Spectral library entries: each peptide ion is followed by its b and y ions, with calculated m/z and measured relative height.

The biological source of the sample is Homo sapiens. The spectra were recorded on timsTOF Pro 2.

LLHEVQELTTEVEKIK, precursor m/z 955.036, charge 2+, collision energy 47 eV
[
260.197 (35.25) y2
364.234 (89.36) b3
493.277 (67.24) b4
517.334 (57.37) y4
592.345 (100.00) b5
720.404 (41.80) b6
745.445 (55.76) y6
846.493 (54.93) y7
849.446 (34.42) b7
947.541 (86.08) y8
962.531 (87.70) b8
1060.625 (39.36) y9
1063.578 (63.13) b9
1164.626 (34.42) b10
1189.667 (77.05) y10
1293.668 (26.22) b11
1317.726 (31.15) y11
1392.737 (50.83) b12
1416.794 (46.73) y12
1521.780 (54.93) b13
1545.837 (25.42) y13
1649.875 (26.22) b14
]

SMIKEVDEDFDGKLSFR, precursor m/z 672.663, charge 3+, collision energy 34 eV
[
332.164 (32.98) b3
354.214 (56.84) y6^2+
409.219 (37.06) y3
411.727 (63.43) y7^2+
460.259 (27.42) b4
485.261 (57.86) y8^2+
522.303 (24.88) y4
524.237 (40.60) b9^2+
542.775 (38.57) y9^2+
589.301 (24.88) b5
607.296 (44.68) y10^2+
650.398 (53.81) y5
664.810 (19.29) y11^2+
688.370 (56.84) b6
707.420 (47.22) y6
714.344 (50.24) y12^2+
778.865 (100.00) y13^2+
803.397 (68.02) b7
804.385 (61.43) b14^2+
822.447 (61.91) y7
842.912 (76.66) y14^2+
899.455 (47.71) y15^2+
932.439 (12.18) b8
964.975 (45.68) y16^2+
969.515 (21.83) y8
1047.466 (37.06) b9
1084.542 (23.35) y9
1194.535 (27.93) b10
1328.612 (21.83) y11
]

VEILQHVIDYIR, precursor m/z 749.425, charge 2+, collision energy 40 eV
[
229.118 (100.00) b2
342.202 (18.81) b3
451.266 (86.13) y3
455.286 (55.47) b4
566.293 (81.20) y4
583.345 (9.90) b5
679.377 (68.31) y5
720.404 (66.36) b6
778.446 (55.47) y6
819.472 (44.56) b7
915.505 (87.11) y7
1043.563 (91.11) y8
1047.583 (83.15) b9
1156.647 (45.56) y9
1269.731 (9.90) y10
]

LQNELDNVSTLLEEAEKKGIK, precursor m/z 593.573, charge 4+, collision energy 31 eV
[
317.218 (48.27) y3
485.235 (48.27) b4
516.290 (80.18) y9^2+
572.832 (87.06) y10^2+
629.374 (100.00) y11^2+
679.898 (72.41) y12^2+
702.451 (44.82) y6
713.346 (52.59) b6
723.414 (56.05) y13^2+
772.948 (70.70) y14^2+
827.389 (43.12) b7
902.531 (33.62) y8
944.025 (50.88) y17^2+
1031.573 (75.00) y9
1358.789 (43.12) y12
1445.821 (33.62) y13
]

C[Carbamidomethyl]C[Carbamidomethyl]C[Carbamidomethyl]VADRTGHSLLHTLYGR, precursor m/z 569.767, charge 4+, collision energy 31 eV
[
321.069 (47.68) b2
373.701 (68.60) y6^2+
395.204 (91.26) y3
430.243 (73.83) y7^2+
481.099 (19.76) b3
486.785 (38.96) y8^2+
508.288 (100.00) y4
530.301 (45.92) y9^2+
609.234 (72.66) b10^2+
609.336 (47.68) y5
627.341 (46.51) y11^2+
651.205 (31.98) b5
652.750 (55.22) b11^2+
709.292 (47.09) b12^2+
746.394 (68.02) y6
755.916 (44.78) y13^2+
813.429 (31.98) y14^2+
834.364 (22.67) b14^2+
848.948 (45.92) y15^2+
859.478 (69.78) y7
898.482 (32.57) y16^2+
978.497 (25.00) y17^2+
1196.653 (12.79) y10
]

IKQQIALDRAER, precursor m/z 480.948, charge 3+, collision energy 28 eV
[
266.154 (32.81) y4^2+
375.199 (13.12) y3
380.209 (27.56) y6^2+
415.728 (27.29) y7^2+
472.270 (27.83) y8^2+
531.300 (15.49) y4
533.822 (8.40) b9^2+
536.299 (43.31) y9^2+
600.328 (100.00) y10^2+
646.327 (17.85) y5
664.376 (70.36) y11^2+
682.425 (20.47) b6
759.411 (13.92) y6
943.532 (13.92) y8
]

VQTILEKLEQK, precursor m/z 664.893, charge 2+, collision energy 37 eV
[
228.134 (56.10) b2
329.182 (36.23) b3
404.214 (16.32) y3
442.266 (60.21) b4
517.298 (36.23) y4
645.393 (42.85) y5
684.393 (10.21) b6
774.436 (72.46) y6
812.488 (37.26) b7
887.520 (62.74) y7
925.572 (23.47) b8
1000.604 (100.00) y8
1054.614 (21.42) b9
1101.651 (78.08) y9
1182.673 (27.05) b10
1229.710 (22.45) y10
]

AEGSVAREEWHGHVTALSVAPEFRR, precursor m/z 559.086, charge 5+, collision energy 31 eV
[
352.696 (79.25) y5^2+
481.264 (66.94) y8^2+
558.259 (89.99) b10^2+
607.331 (51.56) y4
623.849 (57.71) y11^2+
626.789 (89.21) b11^2+
671.347 (55.37) b7
673.383 (66.94) y12^2+
704.384 (41.53) y5
723.829 (100.00) b13^2+
741.912 (64.60) y13^2+
770.423 (63.87) y14^2+
773.363 (47.68) b14^2+
775.421 (61.52) y6
823.887 (71.53) b15^2+
859.406 (92.29) b16^2+
915.948 (15.38) b17^2+
1044.516 (19.23) b20^2+
1074.605 (55.37) y9
]

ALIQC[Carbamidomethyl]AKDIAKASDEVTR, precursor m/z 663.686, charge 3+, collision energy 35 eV
[
504.278 (25.63) y4
619.305 (11.54) y5
706.337 (96.14) y6
743.390 (89.75) b14^2+
777.374 (53.86) y7
782.393 (93.60) y14^2+
846.423 (64.11) y15^2+
900.461 (100.00) b8
976.506 (35.89) y9
1013.545 (52.59) b9
]

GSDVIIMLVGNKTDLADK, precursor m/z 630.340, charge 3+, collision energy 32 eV
[
359.156 (37.87) b4
472.240 (30.59) b5
481.251 (45.14) y9^2+
530.785 (100.00) y10^2+
585.324 (13.59) b6
587.327 (34.47) y11^2+
652.848 (51.46) y12^2+
662.336 (36.89) y6
709.390 (16.50) y13^2+
765.932 (30.10) y14^2+
790.430 (19.90) y7
815.466 (33.98) y15^2+
872.979 (39.33) y16^2+
904.473 (23.30) y8
961.495 (38.35) y9
1060.563 (21.85) y10
1173.647 (19.90) y11
1304.688 (4.86) y12
1417.772 (31.54) y13
]

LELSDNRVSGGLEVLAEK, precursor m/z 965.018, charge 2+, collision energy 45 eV
[
347.193 (100.00) y3
460.277 (47.27) y4
559.345 (53.61) y5
858.493 (51.81) y8
915.515 (29.10) y9
927.489 (48.19) b8
1014.521 (49.10) b9
1071.543 (72.71) b10
1128.564 (72.71) b11
1257.716 (47.27) y12
1573.818 (53.61) y15
]